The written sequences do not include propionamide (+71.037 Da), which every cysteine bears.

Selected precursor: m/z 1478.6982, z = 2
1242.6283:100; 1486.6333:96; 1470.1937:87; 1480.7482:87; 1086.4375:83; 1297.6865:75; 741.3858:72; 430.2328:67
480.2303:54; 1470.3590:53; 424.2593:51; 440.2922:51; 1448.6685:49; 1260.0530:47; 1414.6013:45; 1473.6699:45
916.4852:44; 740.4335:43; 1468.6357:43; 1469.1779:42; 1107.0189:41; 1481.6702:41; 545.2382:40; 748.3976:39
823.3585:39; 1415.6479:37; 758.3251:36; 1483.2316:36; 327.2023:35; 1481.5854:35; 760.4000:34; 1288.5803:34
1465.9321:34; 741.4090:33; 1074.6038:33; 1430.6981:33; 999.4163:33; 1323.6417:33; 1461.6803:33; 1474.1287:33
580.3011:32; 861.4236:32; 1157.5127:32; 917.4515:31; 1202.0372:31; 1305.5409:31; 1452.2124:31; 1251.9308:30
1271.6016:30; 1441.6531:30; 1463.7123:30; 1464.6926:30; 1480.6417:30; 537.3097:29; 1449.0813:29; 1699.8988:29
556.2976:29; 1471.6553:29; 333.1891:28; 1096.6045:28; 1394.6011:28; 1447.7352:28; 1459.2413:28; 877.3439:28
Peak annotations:
mz,ion
480.2303,y4
1086.4375,y9
1486.6333,y13
327.2023,b3 +QVV
440.2922,b4 +I
741.3858,b7 +DGE
1242.6283,b11
1468.6357,y13-H2O
537.3097,b5-H2O
1470.1937,precursor-NH3²⁺
Peptide matches:
  QVVIDGETCLLDILDTAGQEEYSAM[Oxidation]R (fairly confident, 90%)
Chemical formula: C124H202N32O47S2
Monoisotopic mass: 2955.3842 Da
Mass error: -0.8 ppm
Share of listed intensity explained: 24%
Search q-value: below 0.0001
Neutral mass: 2955.382 Da
Residues the ladder does not order: Q1-V3, D5-E7, T8-L11, D12-I13, L14-A17, G18-Y22, S23-R26

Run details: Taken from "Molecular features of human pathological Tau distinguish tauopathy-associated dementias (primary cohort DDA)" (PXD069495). Derived from Homo sapiens. Recorded for this sample: material: cerebral cortex; clinical group: chronic traumatic encephalopathy; extract: sarkosyl-insoluble fraction. The proteins had been digested by trypsin. The spectra were recorded on timsTOF Pro.